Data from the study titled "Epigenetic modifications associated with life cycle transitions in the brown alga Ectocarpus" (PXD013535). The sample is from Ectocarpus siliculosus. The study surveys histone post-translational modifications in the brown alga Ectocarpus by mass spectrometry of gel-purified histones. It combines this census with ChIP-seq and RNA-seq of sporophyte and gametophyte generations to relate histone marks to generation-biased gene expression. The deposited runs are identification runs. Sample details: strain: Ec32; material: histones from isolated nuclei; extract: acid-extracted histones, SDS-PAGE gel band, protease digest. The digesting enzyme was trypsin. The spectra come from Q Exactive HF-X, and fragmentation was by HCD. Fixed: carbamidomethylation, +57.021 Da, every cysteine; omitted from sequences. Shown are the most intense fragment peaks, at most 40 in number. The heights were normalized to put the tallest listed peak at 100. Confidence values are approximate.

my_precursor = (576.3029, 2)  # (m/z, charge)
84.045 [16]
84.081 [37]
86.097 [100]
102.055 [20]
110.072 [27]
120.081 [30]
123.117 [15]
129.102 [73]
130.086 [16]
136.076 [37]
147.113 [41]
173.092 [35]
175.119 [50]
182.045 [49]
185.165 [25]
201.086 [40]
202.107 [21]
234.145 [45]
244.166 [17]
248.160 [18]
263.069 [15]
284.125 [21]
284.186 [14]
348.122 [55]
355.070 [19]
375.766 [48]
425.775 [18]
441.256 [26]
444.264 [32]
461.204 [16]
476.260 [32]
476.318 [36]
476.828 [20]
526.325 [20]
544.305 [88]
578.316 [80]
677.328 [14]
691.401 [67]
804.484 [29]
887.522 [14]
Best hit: AEM[Oxidation]ILHLH[Oxidation]R
Estimated confidence: 70%
Competing matches: n/a
Precursor neutral mass: 1150.591 Da
Peak labels: 175.119 -> y1, 441.256 -> y3, 578.316 -> y4, 691.401 -> y5, 804.484 -> y6, 476.260 -> y7 2+, 201.086 -> b2, 348.122 -> b3, 461.204 -> b4, 887.522 -> y7-CH4SO, 444.264 -> y7-CH4SO 2+, 284.125 -> b3-CH4SO, 173.092 -> a2, 544.305 -> prec-CH4SO 2+, 84.045 -> imm. E-H2O, 86.097 -> imm. L/I, 102.055 -> imm. E, 110.072 -> imm. H